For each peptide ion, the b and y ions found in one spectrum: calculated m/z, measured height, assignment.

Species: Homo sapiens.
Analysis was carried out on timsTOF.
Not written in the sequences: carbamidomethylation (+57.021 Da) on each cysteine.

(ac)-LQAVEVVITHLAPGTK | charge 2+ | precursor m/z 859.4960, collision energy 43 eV
284.160 = 46 "b2"
355.198 = 100 "b3"
402.235 = 70 "y4"
454.266 = 17 "b4"
473.272 = 33 "y5"
583.309 = 33 "b5"
586.356 = 21 "y6"
682.377 = 27 "b6"
723.415 = 65 "y7"
781.445 = 16 "b7"
824.462 = 53 "y8"
937.547 = 75 "y9"
1036.615 = 28 "y10"
1135.683 = 34 "y11"
1245.720 = 24 "b11"
1264.726 = 34 "y12"
1316.757 = 18 "b12"
1363.794 = 34 "y13"
1434.832 = 31 "y14"

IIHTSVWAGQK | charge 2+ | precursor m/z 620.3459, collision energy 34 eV
275.171 = 52 "y2"
332.193 = 39 "y3"
364.234 = 57 "b3"
403.230 = 69 "y4"
465.282 = 89 "b4"
552.314 = 42 "b5"
589.309 = 88 "y5"
651.382 = 59 "b6"
688.378 = 100 "y6"
775.410 = 71 "y7"
837.462 = 36 "b7"
876.457 = 96 "y8"
908.499 = 29 "b8"
965.520 = 60 "b9"
1013.516 = 21 "y9"

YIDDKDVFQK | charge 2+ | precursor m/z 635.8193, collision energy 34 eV
275.171 = 70 "y2"
277.155 = 34 "b2"
392.182 = 25 "b3"
422.240 = 21 "y3"
507.209 = 35 "b4"
521.308 = 61 "y4"
635.304 = 33 "b5"
636.335 = 85 "y5"
750.330 = 17 "b6"
764.430 = 27 "y6"
849.399 = 57 "b7"
879.457 = 21 "y7"
994.484 = 100 "y8"
996.467 = 45 "b8"
1107.568 = 17 "y9"
1124.526 = 28 "b9"

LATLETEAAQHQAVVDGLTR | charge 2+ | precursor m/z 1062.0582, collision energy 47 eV
276.167 = 100 "y2"
446.272 = 45 "y4"
830.473 = 93 "y8"
958.532 = 39 "y9"
1095.591 = 28 "y10"
1293.643 = 27 "b12"

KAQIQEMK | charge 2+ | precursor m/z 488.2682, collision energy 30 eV
278.153 = 69 "y2"
328.198 = 56 "b3"
407.196 = 95 "y3"
441.282 = 21 "b4"
535.254 = 60 "y4"
569.341 = 58 "b5"
648.339 = 98 "y5"
698.383 = 80 "b6"
776.397 = 100 "y6"
829.424 = 44 "b7"
847.434 = 41 "y7"

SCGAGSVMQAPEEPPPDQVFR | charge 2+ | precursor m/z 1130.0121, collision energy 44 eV
619.250 = 59 "b7"
750.291 = 100 "b8"
858.447 = 57 "y7"
878.349 = 61 "b9"
949.387 = 55 "b10"
955.500 = 69 "y8"
1175.482 = 49 "b12"
1304.525 = 61 "b13"

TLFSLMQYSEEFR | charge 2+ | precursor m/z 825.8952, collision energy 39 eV
215.139 = 32 "b2"
322.187 = 16 "y2"
362.207 = 40 "b3"
449.239 = 16 "b4"
451.230 = 57 "y3"
562.324 = 32 "b5"
580.273 = 58 "y4"
667.305 = 52 "y5"
693.364 = 31 "b6"
821.423 = 17 "b7"
830.368 = 94 "y6"
958.427 = 100 "y7"
984.486 = 27 "b8"
1071.518 = 24 "b9"
1089.467 = 49 "y8"
1202.551 = 20 "y9"
1289.583 = 17 "y10"
1329.603 = 15 "b11"
1436.651 = 24 "y11"

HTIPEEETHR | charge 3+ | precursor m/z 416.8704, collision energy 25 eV
239.114 = 27 "b2"
312.178 = 10 "y2"
352.198 = 81 "b3"
413.226 = 100 "y3"
449.207 = 30 "y7 2+"
542.268 = 84 "y4"
578.293 = 39 "b5"
671.311 = 73 "y5"
707.336 = 10 "b6"
800.353 = 49 "y6"
836.378 = 20 "b7"
897.406 = 10 "y7"

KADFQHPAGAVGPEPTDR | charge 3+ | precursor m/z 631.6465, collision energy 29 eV
315.166 = 62 "b3"
357.674 = 36 "y6 2+"
364.180 = 68 "b6 2+"
386.185 = 49 "y7 2+"
412.706 = 54 "b7 2+"
448.225 = 34 "b8 2+"
476.735 = 85 "b9 2+"
488.246 = 36 "y4"
512.254 = 81 "b10 2+"
561.788 = 69 "b11 2+"
583.794 = 90 "y12 2+"
590.293 = 22 "b5"
590.299 = 32 "b12 2+"
617.289 = 56 "y5"
652.323 = 79 "y13 2+"
703.347 = 81 "b14 2+"
714.342 = 29 "y6"
716.352 = 23 "y14 2+"
727.352 = 54 "b6"
771.363 = 91 "y7"
789.887 = 50 "y15 2+"
847.400 = 100 "y16 2+"
870.432 = 19 "y8"
882.919 = 70 "y17 2+"
941.469 = 29 "y9"
998.490 = 39 "y10"
1023.501 = 25 "b10"
1069.527 = 34 "y11"
1122.569 = 60 "b11"
1166.580 = 16 "y12"
1179.591 = 50 "b12"

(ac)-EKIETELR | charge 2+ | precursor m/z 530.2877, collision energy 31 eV
288.203 = 95 "y2"
300.155 = 68 "b2"
413.239 = 35 "b3"
417.246 = 30 "y3"
518.293 = 53 "y4"
542.282 = 35 "b4"
643.330 = 37 "b5"
647.336 = 89 "y5"
760.420 = 100 "y6"
772.372 = 22 "b6"
888.515 = 19 "y7"